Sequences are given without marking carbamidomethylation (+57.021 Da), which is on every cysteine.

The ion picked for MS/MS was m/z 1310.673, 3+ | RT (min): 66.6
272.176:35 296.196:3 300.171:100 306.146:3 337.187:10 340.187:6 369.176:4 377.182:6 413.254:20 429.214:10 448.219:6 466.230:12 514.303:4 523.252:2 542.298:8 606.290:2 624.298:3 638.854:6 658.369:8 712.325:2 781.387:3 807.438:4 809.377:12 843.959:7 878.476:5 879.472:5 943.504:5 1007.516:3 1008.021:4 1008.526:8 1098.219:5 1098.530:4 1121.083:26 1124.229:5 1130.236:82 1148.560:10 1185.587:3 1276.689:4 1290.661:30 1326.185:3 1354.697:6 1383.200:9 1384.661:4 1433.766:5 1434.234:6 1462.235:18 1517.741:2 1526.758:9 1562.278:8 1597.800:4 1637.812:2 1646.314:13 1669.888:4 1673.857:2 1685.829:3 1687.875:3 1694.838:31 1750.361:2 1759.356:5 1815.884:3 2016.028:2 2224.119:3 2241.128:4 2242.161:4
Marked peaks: 658.369 -> y5 | 1276.689 -> y9 | 638.854 -> y9++ | 843.959 -> y13++ | 879.472 -> y14++ | 943.504 -> y15++ | 1008.021 -> y16++ | 2241.128 -> y18 | 1121.083 -> y18++ | 1185.587 -> y19++ | 1290.661 -> y21++ | 1326.185 -> y22++ | 1354.697 -> y23++ | 1383.200 -> y24++ | 1462.235 -> y26++ | 1526.758 -> y27++ | 1562.278 -> y28++ | 1597.800 -> y29++ | 1646.314 -> y30++ | 1694.838 -> y31++ | 1759.356 -> y32++ | 1815.884 -> y33++ | 300.171 -> b2 | 413.254 -> b3 | 542.298 -> b4 | 807.438 -> b7 | 878.476 -> b8 | 1007.516 -> b9 | 1669.888 -> y13-NH3 | 2224.119 -> y18-NH3 | 1517.741 -> y27-H2O++ | 1637.812 -> y30-NH3++ | 1685.829 -> y31-H2O++ | 1750.361 -> y32-H2O++ | 272.176 -> a2 | 514.303 -> a4 | 337.187 -> internal-PPAA | 340.187 -> internal-IEP | 369.176 -> internal-PAAE | 429.214 -> internal-WIE | 466.230 -> internal-PPAAE | 523.252 -> internal-PPAAEG | 1008.526 -> y16++ iso1
Suggested sequence: LWIEPPAAEGTGGAPLEPEEQAPLAEWLYRPVWTR [firm, 99%]
Explained intensity: 73% | Bonds covered: 20 of 34 | Measured neutral mass: 3928.997 Da | Stretches of unproven order: L1-W2, G10-T11, P15-L16, P18-E19, P23-E26, W27-R30, P31-R35

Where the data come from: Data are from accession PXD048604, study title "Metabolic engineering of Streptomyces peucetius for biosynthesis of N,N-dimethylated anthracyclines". Material from Streptomyces peucetius subsp. caesius was analysed. Cleaved with trypsin. Tandem mass spectra were obtained on Q Exactive HF by means of HCD fragmentation.